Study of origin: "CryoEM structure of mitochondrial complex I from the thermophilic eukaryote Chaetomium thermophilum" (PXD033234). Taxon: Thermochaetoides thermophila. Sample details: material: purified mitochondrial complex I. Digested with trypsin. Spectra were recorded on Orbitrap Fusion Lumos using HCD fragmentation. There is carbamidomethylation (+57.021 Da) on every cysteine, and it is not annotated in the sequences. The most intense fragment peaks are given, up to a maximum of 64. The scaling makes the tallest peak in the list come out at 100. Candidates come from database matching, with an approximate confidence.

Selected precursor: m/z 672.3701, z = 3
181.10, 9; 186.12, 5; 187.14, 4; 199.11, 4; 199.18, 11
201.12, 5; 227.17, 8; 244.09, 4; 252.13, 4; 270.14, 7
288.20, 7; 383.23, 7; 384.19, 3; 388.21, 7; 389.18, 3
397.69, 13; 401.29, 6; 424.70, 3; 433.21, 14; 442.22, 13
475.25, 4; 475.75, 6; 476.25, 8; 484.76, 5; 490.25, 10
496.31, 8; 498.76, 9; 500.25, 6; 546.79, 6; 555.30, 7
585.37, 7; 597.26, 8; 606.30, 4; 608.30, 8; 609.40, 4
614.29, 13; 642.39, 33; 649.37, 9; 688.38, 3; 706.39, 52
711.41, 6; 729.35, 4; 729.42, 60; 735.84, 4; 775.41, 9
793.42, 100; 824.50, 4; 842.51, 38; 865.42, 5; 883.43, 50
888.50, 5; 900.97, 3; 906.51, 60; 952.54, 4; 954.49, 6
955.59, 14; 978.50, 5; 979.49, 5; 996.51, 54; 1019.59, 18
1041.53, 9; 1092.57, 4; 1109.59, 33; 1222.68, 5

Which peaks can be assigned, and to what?
y2 288.20
y3 401.29
y5 649.37
y6 706.39
y7 793.42
y8 906.51
y9 1019.59
b2 186.12
b5 500.25
b6 614.29
b9 883.43
b9^2 442.22
b10 996.51
b10^2 498.76
b11 1109.59
b11^2 555.30
b12 1222.68
y5-64 585.37
y6-64 642.39
y6-18 688.38
y7-64 729.42
y7-18 775.41
y7-18^2 388.21
y8-64 842.51
y8-18 888.50
y9-64 955.59
b6-17 597.26
b8-18^2 397.69
b9-18 865.42
b9-18^2 433.21
b10-18 978.50
b10-17 979.49
b10-17^2 490.25
b11-17 1092.57
b11-17^2 546.79
internal-PT-18 181.10
internal-PT 199.11
internal-LL-28 199.18
internal-LS 201.12
internal-LL 227.17
internal-DQ 244.09
internal-PTA-18 252.13
internal-PTA 270.14
internal-PTAL 383.23
internal-ANPT 384.19
internal-PTALL 496.31
internal-PTALLL 609.40

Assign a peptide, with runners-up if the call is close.
GKDQANPTALLLSGTM(+15.99)LLR
ID confidence: 99%
Runners-up: none